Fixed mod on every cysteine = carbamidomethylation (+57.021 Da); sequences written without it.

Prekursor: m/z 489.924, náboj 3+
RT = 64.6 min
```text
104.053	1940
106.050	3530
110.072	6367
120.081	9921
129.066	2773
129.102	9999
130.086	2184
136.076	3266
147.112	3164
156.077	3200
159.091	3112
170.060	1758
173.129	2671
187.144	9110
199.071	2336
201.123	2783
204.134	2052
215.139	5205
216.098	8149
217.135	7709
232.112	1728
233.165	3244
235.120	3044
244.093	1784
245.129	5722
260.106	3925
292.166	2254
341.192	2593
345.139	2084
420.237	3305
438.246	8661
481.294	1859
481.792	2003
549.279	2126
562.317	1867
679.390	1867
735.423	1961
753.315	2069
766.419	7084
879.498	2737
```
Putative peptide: TNEPFISLQPHGK - 99%
Elemental formula: C66H102N18O20
Bonds covered: 9 of 12
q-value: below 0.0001
Protein: Laminin G domain-containing protein (NEMVEDRAFT_v1g245332, A7SHM6)
Position in protein: 293-305
Protein's organism: Nematostella vectensis
Annotation: 110.072 = H immonium; 120.081 = F immonium; 129.102 = y1-H2O; 130.086 = y1-NH3; 147.112 = y1; 173.129 = internal IS-CO; 199.071 = b2-NH3; 201.123 = internal IS; 204.134 = y2; 216.098 = b2; 217.135 = internal PF-CO; 235.120 = internal PH; 244.093 = internal NE; 245.129 = internal PF; 341.192 = y3; 345.139 = b3; 420.237 = y4-H2O; 438.246 = y4; 549.279 = y5-NH3; 562.317 = y10++; 679.390 = y6; 766.419 = y7; 879.498 = y8

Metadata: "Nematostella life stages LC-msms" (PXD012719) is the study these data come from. Sample: Nematostella vectensis. The enzyme used for digestion was trypsin. The instrument was Q Exactive, and the fragmentation method was HCD.